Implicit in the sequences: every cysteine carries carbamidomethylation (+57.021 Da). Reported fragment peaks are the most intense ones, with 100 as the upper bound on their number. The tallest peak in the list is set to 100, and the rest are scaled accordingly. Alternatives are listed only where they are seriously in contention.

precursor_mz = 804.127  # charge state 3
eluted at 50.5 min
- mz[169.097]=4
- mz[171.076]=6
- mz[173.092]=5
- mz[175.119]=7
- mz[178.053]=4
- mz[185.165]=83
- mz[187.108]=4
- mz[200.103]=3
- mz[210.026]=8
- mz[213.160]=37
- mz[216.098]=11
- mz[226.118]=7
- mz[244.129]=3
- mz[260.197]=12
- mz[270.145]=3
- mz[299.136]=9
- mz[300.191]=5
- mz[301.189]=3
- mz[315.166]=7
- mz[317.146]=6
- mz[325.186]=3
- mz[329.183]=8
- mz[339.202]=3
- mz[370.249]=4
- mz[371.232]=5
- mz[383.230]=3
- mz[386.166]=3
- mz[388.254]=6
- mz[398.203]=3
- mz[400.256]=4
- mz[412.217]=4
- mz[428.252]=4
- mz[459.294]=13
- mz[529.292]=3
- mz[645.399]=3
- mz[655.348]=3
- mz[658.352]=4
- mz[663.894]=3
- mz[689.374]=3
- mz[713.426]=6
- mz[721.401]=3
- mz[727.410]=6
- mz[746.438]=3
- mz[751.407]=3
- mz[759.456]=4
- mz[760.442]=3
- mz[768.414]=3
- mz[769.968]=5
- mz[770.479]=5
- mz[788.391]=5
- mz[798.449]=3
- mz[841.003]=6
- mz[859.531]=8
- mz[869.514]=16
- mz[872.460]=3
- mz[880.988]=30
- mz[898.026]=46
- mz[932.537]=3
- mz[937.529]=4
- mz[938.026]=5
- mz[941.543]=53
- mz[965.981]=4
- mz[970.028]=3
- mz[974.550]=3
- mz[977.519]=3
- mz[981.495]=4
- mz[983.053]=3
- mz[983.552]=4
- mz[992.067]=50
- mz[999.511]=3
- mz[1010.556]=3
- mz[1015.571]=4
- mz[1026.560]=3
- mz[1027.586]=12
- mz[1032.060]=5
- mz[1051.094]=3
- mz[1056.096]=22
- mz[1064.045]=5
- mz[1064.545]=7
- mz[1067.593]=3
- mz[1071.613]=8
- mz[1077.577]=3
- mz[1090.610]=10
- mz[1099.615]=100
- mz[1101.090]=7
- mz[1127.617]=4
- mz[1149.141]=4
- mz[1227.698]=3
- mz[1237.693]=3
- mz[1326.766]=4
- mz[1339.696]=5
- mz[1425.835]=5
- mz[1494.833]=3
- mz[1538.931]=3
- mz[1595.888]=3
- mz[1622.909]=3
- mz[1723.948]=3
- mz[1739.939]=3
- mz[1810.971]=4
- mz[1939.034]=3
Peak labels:
ion	m/z
int. VS-H2O	169.097
int. AT	173.092
a2	185.165
int. VS	187.108
int. AQ	200.103
b2	213.160
int. SGA	216.098
int. VSG-H2O	226.118
int. VSG	244.129
y2	260.197
b3	300.191
int. VSGA	315.166
int. SGAT	317.146
b4-H2O	339.202
y3-NH3	371.232
y3	388.254
a5	400.256
b5	428.252
y4	459.294
b6	529.292
y6	645.399
b8-H2O	655.348
y12²⁺	663.894
y13²⁺	713.426
y7	746.438
y14²⁺	769.968
precursor-NH3³⁺	798.449
y16²⁺	841.003
y8	859.531
y17²⁺	869.514
b11	872.460
y18²⁺	898.026
y19-H2O²⁺	932.537
y19²⁺	941.543
y9	974.550
y20-H2O²⁺	983.053
y20-NH3²⁺	983.552
y20²⁺	992.067
y21²⁺	1027.586
y22²⁺	1056.096
b23-NH3²⁺	1067.593
y10	1071.613
y23-H2O²⁺	1090.610
y23²⁺	1099.615
y24²⁺	1149.141
y11	1227.698
y12	1326.766
y13	1425.835
y14	1538.931
Putative peptide: IVSGATSGGAALVVRPDITSVAQLK, almost certain, 99%
Modified residues: none
Calculated mass: 2409.3591 Da
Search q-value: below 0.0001
Protein match: Conserved membrane protein (FRAAL5770, Q0RDR4)
Position in protein: 81-105
Species: Frankia alni
Order not shown by the fragments: S20-V21, L24-K25

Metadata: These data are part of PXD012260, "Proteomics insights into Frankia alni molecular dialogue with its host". Taxonomy: Frankia alni ACN14a. Enzyme: trypsin. Analysis was carried out on Q Exactive.